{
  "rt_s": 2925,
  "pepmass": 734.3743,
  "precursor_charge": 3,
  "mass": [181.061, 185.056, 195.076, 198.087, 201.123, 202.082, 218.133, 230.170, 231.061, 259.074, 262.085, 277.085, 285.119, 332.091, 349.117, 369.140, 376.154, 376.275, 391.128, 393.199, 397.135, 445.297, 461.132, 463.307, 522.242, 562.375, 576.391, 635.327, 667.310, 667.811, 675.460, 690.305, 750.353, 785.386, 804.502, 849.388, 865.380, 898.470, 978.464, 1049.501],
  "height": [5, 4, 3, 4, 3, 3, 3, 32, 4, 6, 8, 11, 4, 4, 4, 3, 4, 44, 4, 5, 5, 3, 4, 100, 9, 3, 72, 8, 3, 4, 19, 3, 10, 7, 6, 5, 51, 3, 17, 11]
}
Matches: {"(+229.16)-M(+31.99)EIDDLASNM(+15.99)EVISK(+229.16)": "very likely"}
Modifications: a TMT 6/10/11-plex tag on the N-terminus, dioxidation on M1, oxidation on M10 and a TMT 6/10/11-plex tag on K15
Formula: C86[13C]8H159N19[15N]2O34S2
Error: +0.1 ppm
Taxon: Mus musculus
Measured neutral mass: 2200.101 Da
Order not shown by the fragments: S8-M10
Fragment ions: internal IS = 201.123 | internal SN = 202.082 | cleaved tag = 230.170 | internal DD = 231.061 | internal M(+15.99)E-H2O = 259.074 | internal NM(+15.99) = 262.085 | internal M(+15.99)E = 277.085 | internal SNM(+15.99) = 349.117 | internal M(+15.99)EV = 376.154 | y1+ = 376.275 | internal NM(+15.99)E = 391.128 | b1+ = 393.199 | y2-H2O+ = 445.297 | y2+ = 463.307 | b2+ = 522.242 | y3+ = 576.391 | b3+ = 635.327 | y4+ = 675.460 | b4+ = 750.353 | y5+ = 804.502 | b5+ = 865.380 | b6+ = 978.464 | b7+ = 1049.501

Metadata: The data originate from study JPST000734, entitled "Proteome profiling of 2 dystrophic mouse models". The origin of the sample is Mus musculus. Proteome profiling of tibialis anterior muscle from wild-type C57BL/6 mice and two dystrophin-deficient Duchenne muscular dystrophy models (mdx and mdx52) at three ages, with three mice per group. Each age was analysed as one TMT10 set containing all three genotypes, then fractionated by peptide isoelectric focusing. Sample conditions: strain: C57BL/6 background; material: tibialis anterior muscle; health: mixed: healthy and Duchenne muscular dystrophy models; time: 16 weeks of age; multiplexed genotypes: wild type, mdx, mdx52 (3 mice each); fraction: IEF fraction 09. Protein cleavage by trypsin. Data were collected with HCD fragmentation on Q Exactive.